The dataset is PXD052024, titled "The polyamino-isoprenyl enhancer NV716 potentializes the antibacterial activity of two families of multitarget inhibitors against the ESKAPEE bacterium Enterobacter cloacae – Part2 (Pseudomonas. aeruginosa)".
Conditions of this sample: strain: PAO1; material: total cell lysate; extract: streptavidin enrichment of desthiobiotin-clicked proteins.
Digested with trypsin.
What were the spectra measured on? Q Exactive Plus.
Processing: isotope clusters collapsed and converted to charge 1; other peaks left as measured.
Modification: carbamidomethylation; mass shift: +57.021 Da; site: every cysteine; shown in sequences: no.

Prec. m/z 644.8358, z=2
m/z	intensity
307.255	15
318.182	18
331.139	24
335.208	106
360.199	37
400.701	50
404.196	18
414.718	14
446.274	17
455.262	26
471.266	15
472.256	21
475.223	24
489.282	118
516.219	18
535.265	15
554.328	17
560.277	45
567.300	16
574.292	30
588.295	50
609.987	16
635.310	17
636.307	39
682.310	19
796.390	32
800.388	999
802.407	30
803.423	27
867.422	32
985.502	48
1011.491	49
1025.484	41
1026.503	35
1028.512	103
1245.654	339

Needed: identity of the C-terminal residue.
Arginine, written R.

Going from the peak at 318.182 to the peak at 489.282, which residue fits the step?
A gap of 171.100 fits lysine (K) with carbamylation, residue mass 171.101.

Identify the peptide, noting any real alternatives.
LFGK[Carbamyl]PEVDGQR (confidence 90%)

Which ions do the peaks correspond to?
b3 at 318.182, y3 at 360.199, y7²⁺ at 400.701, b4-H2O at 471.266, b4-NH3 at 472.256, y4 at 475.223, b4 at 489.282, y5 at 574.292, y10²⁺ at 588.295, y7 at 800.388, y9-NH3 at 1011.491, y9 at 1028.512

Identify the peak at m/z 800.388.
What appears at m/z 800.388 is y7, namely the last 7 residues (PEVDGQR), charge 1+.

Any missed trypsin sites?
No missed sites.

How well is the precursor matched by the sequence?
Computed m/z 644.8359, giving -0.1 ppm error.

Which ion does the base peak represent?
The ion y7 accounts for m/z 800.388: the last 7 residues (PEVDGQR), charge 1+.